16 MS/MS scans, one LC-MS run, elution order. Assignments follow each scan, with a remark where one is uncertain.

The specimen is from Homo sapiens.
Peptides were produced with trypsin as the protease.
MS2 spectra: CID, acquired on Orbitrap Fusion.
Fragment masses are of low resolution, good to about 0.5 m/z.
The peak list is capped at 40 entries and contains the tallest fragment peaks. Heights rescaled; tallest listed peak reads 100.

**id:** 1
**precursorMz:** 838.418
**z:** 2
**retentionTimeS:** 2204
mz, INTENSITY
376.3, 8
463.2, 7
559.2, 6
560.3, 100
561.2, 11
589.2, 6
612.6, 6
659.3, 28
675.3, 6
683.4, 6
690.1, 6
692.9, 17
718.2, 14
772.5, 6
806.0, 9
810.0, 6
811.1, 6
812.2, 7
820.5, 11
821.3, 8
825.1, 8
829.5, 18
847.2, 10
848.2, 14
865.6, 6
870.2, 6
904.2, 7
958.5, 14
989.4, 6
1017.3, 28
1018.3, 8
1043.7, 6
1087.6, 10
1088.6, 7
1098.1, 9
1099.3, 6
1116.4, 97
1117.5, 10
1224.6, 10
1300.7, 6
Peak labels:
y1+	376.3
y2+	463.2
y3+	560.3
y4+	659.3
y5+	772.5
y7+	958.5
y8+	1087.6
y9+	1224.6
y10++	692.9
b4+	589.2
b5+	718.2
b6+	847.2
b7+	904.2
b8+	1017.3
b9+	1116.4
a5+	690.1
a8+	989.4
y3+ iso1	561.2
b8+ iso1	1018.3
y8+ iso1	1088.6
b9+ iso1	1117.5
Proposed peptide: YQC[Carbamidomethyl]HEEGLVPSK[TMT6plex]
Confidence: 99%
Competing matches: none close
Cleavages seen: 10 of 11
Measured neutral mass: 1674.821 Da

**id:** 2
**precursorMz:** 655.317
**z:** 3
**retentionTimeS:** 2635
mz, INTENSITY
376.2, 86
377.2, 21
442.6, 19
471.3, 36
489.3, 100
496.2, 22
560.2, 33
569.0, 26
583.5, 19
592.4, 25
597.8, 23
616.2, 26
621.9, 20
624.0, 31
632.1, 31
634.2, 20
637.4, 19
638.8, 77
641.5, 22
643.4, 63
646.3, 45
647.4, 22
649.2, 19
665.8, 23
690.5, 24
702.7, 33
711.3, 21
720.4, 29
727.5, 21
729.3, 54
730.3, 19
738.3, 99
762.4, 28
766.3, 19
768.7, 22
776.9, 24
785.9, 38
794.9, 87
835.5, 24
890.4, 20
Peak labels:
y1+	376.2
y2+	489.3
y3+	560.2
y5+	762.4
y6+	890.4
y7++	496.2
y10++	632.1
b13++	702.7
b14++	738.3
b15++	794.9
y2-H2O+	471.3
y1+ iso1	377.2
Proposed peptide: SHMMDVQGSTQDSAIK[TMT6plex]
Confidence: 99%
Competing matches: none close
Cleavages seen: 7 of 15
Measured neutral mass: 1962.929 Da

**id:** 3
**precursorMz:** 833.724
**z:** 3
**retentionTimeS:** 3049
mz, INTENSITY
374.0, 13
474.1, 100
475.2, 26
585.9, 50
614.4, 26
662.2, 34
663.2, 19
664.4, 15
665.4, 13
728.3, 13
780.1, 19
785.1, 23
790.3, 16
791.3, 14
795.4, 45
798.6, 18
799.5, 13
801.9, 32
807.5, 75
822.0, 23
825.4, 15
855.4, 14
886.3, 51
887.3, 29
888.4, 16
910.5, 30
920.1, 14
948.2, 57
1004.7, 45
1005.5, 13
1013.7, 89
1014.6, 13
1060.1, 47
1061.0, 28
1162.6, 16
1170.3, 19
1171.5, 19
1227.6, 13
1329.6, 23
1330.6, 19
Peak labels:
y4+	474.1
y6+	662.2
y7+	790.3
y11+	1170.3
y11++	585.9
y12+	1227.6
y12++	614.4
y16++	807.5
b2+	374.0
b6+	728.3
b13+	1329.6
b17++	855.4
b19++	948.2
b20++	1013.7
b18-H2O++	910.5
b20-H2O++	1004.7
b8+ or y18++	886.3
y4+ iso1	475.2
y6+ iso1	663.2
b13+ iso1	1330.6
Proposed peptide: [TMT6plex]-GSP[Oxidation]GPSGTP[Oxidation]GDTGPP[Oxidation]GLQGMP[Oxidation]GER
Confidence: 35%
Competing matches: none close
Measured neutral mass: 2498.150 Da

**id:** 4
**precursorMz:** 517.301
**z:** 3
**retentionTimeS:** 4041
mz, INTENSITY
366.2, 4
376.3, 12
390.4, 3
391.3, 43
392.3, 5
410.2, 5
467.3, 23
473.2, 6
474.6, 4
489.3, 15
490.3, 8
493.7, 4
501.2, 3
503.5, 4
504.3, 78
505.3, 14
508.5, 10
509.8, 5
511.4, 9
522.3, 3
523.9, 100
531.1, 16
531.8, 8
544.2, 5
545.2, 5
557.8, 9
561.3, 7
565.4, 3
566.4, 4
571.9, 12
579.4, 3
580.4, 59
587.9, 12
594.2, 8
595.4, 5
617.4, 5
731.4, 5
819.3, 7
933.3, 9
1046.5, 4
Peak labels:
y1+	376.3
y2+	504.3
y3+	617.4
y8++	594.2
b8+	933.3
b8++	467.3
b9+	1046.5
b9++	523.9
b10++	587.9
precursor-H2O+++	511.4
y2+ iso1	505.3
Proposed peptide: YSLEQRGVLQK[TMT6plex]
Confidence: 95%
Competing matches: none close
Cleavages seen: 4 of 10
Measured neutral mass: 1548.881 Da

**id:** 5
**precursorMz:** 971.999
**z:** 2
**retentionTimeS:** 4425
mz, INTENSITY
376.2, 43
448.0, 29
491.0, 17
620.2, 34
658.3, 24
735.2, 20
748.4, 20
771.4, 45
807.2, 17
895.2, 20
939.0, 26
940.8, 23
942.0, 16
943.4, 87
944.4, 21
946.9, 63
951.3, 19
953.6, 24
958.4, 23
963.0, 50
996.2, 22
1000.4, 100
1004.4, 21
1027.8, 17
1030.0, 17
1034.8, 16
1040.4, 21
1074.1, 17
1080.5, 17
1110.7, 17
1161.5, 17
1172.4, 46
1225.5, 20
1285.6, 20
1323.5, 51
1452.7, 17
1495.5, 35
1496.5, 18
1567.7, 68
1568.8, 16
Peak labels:
y1+	376.2
y3+	620.2
y4+	735.2
y6+	1000.4
y8+	1172.4
y9+	1285.6
y11+	1495.5
y11++	748.4
b2+	448.0
b4+	658.3
b5+	771.4
b7+	943.4
b8+	1080.5
b10+	1323.5
b11+	1452.7
b12+	1567.7
precursor-H2O++	963.0
b7+ iso1	944.4
y11+ iso1	1496.5
b12+ iso1	1568.8
Proposed peptide: [TMT6plex]-SMPLIGDHQDEDK[TMT6plex]
Confidence: 99%
Competing matches: none close
Cleavages seen: 9 of 12
Measured neutral mass: 1941.983 Da

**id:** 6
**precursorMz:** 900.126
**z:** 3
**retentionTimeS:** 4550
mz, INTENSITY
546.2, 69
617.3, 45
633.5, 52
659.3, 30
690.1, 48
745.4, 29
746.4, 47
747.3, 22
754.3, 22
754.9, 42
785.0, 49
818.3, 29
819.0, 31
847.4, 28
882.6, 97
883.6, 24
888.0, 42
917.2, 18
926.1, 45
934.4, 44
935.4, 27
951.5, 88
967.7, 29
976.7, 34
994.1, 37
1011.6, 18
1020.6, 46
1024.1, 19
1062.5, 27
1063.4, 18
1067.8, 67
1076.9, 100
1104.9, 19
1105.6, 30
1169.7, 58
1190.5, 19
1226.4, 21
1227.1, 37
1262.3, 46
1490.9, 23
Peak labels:
y5+	546.2
y6+	659.3
y7+	746.4
y8+	847.4
y9+	934.4
y10+	1062.5
y11+	1190.5
y17++	951.5
b9++	633.5
b10++	690.1
b11++	754.3
b12++	818.3
b13++	882.6
b14++	926.1
b15++	976.7
b17++	1076.9
b18++	1104.9
b20++	1226.4
b21++	1262.3
b11-H2O++	745.4
b14-H2O++	917.2
b15-H2O++	967.7
y7+ iso1	747.3
y9+ iso1	935.4
y10+ iso1	1063.4
Proposed peptide: [TMT6plex]-HETAQQLEVLEQQSTSLGQDAR isolated at M+1
Confidence: 80%
Competing matches: [TMT6plex]-HETAQ[Deamidated]QLEVLEQQSTSLGQDAR (5%)
Measured neutral mass: 2697.356 Da (M+1 peak)

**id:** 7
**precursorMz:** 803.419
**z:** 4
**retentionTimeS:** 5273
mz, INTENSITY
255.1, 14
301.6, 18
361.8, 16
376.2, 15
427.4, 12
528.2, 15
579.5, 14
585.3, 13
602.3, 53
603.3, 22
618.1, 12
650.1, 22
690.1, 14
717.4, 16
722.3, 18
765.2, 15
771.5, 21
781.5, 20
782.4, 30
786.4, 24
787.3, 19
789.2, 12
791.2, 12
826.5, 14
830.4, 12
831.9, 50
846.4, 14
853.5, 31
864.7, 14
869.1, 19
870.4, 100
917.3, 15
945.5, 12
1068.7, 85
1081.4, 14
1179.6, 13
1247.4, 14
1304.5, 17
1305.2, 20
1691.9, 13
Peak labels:
y1+	376.2
y3+	602.3
y3++	301.6
y4+	717.4
y5+	846.4
y15++	1081.4
y17++	1179.6
y17+++	786.4
y18+++	830.4
b3+	585.3
b4+	722.3
b4++	361.8
b5+	853.5
b5++	427.4
b10++	690.1
b11+++	579.5
b13+++	650.1
b16+++	765.2
b18++	1247.4
b18+++	831.9
b19+++	870.4
b21+++	945.5
y6+ or b12++	917.3
y3+ iso1	603.3
Proposed peptide: [TMT6plex]-ILEHMPVSNQK[TMT6plex]PDTDEAEDPEK[TMT6plex] isolated at M+1
Confidence: 45%
Competing matches: [TMT6plex]-ILEHMPVSN[Deamidated]QK[TMT6plex]PDTDEAEDPEK[TMT6plex] (25%); [TMT6plex]-ILEHMPVSNQ[Deamidated]K[TMT6plex]PDTDEAEDPEK[TMT6plex] (20%)
Measured neutral mass: 3209.647 Da (M+1 peak)

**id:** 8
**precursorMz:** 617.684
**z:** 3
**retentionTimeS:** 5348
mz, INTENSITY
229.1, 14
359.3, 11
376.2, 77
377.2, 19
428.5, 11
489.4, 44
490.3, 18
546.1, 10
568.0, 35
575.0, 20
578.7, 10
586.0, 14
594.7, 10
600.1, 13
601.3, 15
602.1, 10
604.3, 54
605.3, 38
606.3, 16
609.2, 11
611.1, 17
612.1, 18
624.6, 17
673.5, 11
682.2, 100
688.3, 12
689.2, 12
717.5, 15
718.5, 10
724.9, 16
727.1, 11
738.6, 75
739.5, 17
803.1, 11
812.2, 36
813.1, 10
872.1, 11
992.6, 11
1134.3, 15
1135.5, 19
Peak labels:
y1+	376.2
y2+	489.4
y3+	604.3
y4+	717.5
y9++	609.2
y11++	727.1
y13++	812.2
b2+	229.1
b11++	568.0
b12++	624.6
b13++	682.2
b14++	738.6
y13-H2O++	803.1
y1-NH3+ or y4++	359.3
y1+ iso1	377.2
y2+ iso1	490.3
Proposed peptide: VEGIVHPTTAEIDLK[TMT6plex]
Confidence: 99%
Competing matches: none close
Cleavages seen: 7 of 14
Measured neutral mass: 1850.030 Da

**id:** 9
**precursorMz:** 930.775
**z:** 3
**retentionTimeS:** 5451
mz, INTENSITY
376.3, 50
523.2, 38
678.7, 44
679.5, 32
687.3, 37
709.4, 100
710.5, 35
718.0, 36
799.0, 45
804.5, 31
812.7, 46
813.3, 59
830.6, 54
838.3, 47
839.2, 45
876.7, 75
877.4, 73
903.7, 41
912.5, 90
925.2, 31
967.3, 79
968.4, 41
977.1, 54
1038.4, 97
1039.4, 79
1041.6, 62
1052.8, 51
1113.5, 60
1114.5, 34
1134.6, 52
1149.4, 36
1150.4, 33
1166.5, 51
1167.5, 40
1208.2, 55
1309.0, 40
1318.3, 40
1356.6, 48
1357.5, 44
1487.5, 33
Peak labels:
y1+	376.3
y2+	523.2
y3+	709.4
y4+	838.3
y6+	1038.4
y7+	1166.5
y9++	718.0
y15++	1052.8
b4+	687.3
b8+	1113.5
b10+	1356.6
b10++	678.7
b11+	1487.5
b12++	813.3
b13++	876.7
b14++	912.5
b15++	977.1
b16++	1041.6
b17++	1134.6
b18++	1208.2
y3+ iso1	710.5
y6+ iso1	1039.4
b8+ iso1	1114.5
y7+ iso1	1167.5
b10+ iso1	1357.5
Proposed peptide: [TMT6plex]-SQLESHSDQN[Deamidated]MHQAEEWFK[TMT6plex]
Confidence: 75%
Competing matches: [TMT6plex]-SQLESHSDQ[Deamidated]NMHQAEEWFK[TMT6plex] (15%)
Positional isomers that this scan does not fully resolve.
Measured neutral mass: 2789.303 Da

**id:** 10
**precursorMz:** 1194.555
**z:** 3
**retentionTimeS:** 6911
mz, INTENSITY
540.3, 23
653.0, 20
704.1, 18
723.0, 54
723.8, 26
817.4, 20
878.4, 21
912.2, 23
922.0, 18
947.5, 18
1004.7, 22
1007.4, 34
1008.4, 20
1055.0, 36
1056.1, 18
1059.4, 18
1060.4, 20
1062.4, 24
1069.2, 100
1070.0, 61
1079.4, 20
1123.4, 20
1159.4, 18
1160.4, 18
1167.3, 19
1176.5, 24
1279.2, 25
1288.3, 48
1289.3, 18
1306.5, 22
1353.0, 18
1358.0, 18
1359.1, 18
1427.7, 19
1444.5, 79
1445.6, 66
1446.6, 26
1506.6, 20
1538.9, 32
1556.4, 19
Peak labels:
y8+	878.4
y9+	1007.4
y13+	1444.5
y13++	723.0
b5+	817.4
b7+	1079.4
b7++	540.3
b10++	704.1
b14++	912.2
b16++	1004.7
b17++	1069.2
b21++	1288.3
b22++	1353.0
y13-NH3+	1427.7
y17-H2O++	922.0
b7-NH3+	1062.4
b21-H2O++	1279.2
b15++ or b6-NH3+	947.5
y9+ iso1	1008.4
y13+ iso1	1445.6
Proposed peptide: [TMT6plex]-RDNSDFDLLTVSETAN[Deamidated]EPPQDEGNSFNSPR
Confidence: 40%
Competing matches: [TMT6plex]-RDNSDFDLLTVSETANEPPQ[Deamidated]DEGNSFNSPR (30%); [TMT6plex]-RDNSDFDLLTVSETANEPPQDEGNSFNSPR isolated at M+1 (5%)
Measured neutral mass: 3580.643 Da

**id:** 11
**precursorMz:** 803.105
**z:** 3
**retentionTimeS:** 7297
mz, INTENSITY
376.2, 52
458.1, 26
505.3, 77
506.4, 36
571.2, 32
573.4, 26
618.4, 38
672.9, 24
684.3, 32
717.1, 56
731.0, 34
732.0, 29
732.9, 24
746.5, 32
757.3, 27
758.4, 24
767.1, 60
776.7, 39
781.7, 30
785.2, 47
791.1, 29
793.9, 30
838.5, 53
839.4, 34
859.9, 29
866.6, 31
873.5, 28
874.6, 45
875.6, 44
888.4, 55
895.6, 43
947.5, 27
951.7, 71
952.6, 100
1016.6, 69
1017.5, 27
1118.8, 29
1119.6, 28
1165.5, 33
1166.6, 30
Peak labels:
y1+	376.2
y2+	505.3
y3+	618.4
y12++	785.2
b6+	838.5
b9+	1165.5
b12++	717.1
b15++	895.6
b17++	1016.6
b13-H2O++	757.3
b3+ or y8++	573.4
y2+ iso1	506.4
b6+ iso1	839.4
b9+ iso1	1166.6
Proposed peptide: [TMT6plex]-VEDPPAPTEPVAVEQ[Deamidated]LEK[TMT6plex]
Confidence: 50%
Competing matches: [TMT6plex]-VEDPPAPTEPVAVEQLEK[TMT6plex] isolated at M+1 (40%)
Either deamidation, or the instrument picked a heavier isotope.
Measured neutral mass: 2406.293 Da

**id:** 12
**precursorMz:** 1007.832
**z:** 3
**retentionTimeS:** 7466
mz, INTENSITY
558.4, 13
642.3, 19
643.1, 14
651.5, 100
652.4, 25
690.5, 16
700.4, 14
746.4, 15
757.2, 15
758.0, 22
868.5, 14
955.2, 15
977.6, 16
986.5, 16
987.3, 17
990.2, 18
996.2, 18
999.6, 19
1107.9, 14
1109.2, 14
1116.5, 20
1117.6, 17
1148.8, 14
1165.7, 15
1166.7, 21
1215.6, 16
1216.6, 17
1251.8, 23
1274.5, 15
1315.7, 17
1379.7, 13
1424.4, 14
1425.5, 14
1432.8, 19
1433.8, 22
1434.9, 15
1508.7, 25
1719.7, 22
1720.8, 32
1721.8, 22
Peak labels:
y4+	690.5
y8++	558.4
y9++	651.5
y11++	757.2
b4+	746.4
b7+	1116.5
b8+	1215.6
b12+	1719.7
b7+ iso1	1117.6
Proposed peptide: [TMT6plex]-LNEC[Carbamidomethyl]LQEVYEPDWPGRDEANK[TMT6plex] isolated at M+1
Confidence: 30%
Competing matches: none close
Measured neutral mass: 3020.474 Da (M+1 peak)

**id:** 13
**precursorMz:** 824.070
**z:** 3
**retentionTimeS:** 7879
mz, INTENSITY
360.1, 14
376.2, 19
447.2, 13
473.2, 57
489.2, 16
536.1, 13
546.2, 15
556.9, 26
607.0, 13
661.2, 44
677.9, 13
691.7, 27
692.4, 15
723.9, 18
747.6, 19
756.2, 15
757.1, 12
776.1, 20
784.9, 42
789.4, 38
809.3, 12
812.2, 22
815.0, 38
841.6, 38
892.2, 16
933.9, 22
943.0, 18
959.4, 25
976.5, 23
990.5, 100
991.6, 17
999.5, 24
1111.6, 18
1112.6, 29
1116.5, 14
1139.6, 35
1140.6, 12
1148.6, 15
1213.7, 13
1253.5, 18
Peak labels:
y3+	360.1
y4+	489.2
y5+	546.2
y6+	661.2
y7+	789.4
y9+	959.4
b6+	976.5
b7+	1139.6
b8+	1253.5
b9++	691.7
b10++	756.2
b11++	784.9
b12++	841.6
b18++	1148.6
b11-H2O++	776.1
a7+	1111.6
b10-H2O++ or y13++	747.6
b7+ iso1	1140.6
Proposed peptide: [TMT6plex]-LLIDEYYNEEGLQN[Deamidated]GEGQR
Confidence: 95%
Competing matches: none close
Cleavages seen: 12 of 18
Measured neutral mass: 2469.188 Da

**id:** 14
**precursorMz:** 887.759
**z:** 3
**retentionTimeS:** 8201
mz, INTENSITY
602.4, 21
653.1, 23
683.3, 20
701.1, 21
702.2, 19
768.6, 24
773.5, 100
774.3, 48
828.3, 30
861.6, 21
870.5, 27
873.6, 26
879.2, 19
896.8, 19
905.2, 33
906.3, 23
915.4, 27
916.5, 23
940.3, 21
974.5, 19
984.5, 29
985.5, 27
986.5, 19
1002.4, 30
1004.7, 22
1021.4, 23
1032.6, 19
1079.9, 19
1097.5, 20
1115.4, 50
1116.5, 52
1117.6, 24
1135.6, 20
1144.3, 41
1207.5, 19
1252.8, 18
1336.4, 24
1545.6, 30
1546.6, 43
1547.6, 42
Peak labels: nothing assigned
Proposed peptide: unidentified
Measured neutral mass: 2660.255 Da

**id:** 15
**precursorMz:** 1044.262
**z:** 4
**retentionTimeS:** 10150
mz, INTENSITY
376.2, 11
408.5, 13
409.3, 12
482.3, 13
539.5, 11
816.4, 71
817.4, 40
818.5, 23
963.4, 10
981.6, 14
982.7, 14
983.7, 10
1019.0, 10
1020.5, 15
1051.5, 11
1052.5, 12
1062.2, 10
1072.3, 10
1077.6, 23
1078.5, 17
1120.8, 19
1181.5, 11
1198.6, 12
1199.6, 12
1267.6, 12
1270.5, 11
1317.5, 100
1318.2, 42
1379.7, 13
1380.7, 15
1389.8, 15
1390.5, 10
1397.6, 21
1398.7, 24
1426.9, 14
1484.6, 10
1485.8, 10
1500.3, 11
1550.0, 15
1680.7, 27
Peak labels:
y1+	376.2
y5+	816.4
y6+	963.4
y6++	482.3
y7+	1020.5
y8+	1077.6
y8++	539.5
y17++	1019.0
y18++	1062.2
b11+	1198.6
b13+	1397.6
b14+	1484.6
b25++	1270.5
b10-H2O+	1051.5
b10-NH3+	1052.5
b11-NH3+	1181.5
b13-H2O+	1379.7
y5+ iso1	817.4
y8+ iso1	1078.5
b14+ iso1	1485.8
Proposed peptide: IELTVDGNQVEAQSPNPASTSADTNDPVFVGGFPDDLK[TMT6plex]
Confidence: 90%
Competing matches: none close
Cleavages seen: 11 of 37
Measured neutral mass: 4173.019 Da

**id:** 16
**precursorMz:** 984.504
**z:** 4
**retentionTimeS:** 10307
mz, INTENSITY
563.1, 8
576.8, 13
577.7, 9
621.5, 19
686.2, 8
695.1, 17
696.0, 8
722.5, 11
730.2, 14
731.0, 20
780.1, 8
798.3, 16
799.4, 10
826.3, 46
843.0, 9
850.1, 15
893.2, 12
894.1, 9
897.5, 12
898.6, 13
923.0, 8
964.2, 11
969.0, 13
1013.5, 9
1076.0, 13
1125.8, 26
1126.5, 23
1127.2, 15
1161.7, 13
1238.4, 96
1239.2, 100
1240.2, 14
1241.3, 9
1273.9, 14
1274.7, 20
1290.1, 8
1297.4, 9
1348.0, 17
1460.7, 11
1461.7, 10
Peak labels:
y8+	826.3
y21++	1125.8
y24++	1238.4
y25++	1273.9
y26+++	898.6
b5+	798.3
b6+	897.5
b5-H2O+	780.1
b5+ iso1	799.4
Proposed peptide: [TMT6plex]-QVEVIVDTGAM[Oxidation]APGAPQVQAEEAELTVEAGHTATLR isolated at M+1
Confidence: 30%
Competing matches: [TMT6plex]-QVEVIVDTGAMAP[Oxidation]GAPQVQ[Deamidated]AEEAELTVEAGHTATLR (20%); [TMT6plex]-Q[Deamidated]VEVIVDTGAM[Oxidation]APGAPQVQAEEAELTVEAGHTATLR (20%); [TMT6plex]-QVEVIVDTGAM[Oxidation]APGAPQVQ[Deamidated]AEEAELTVEAGHTATLR (10%)
Measured neutral mass: 3933.987 Da (M+1 peak)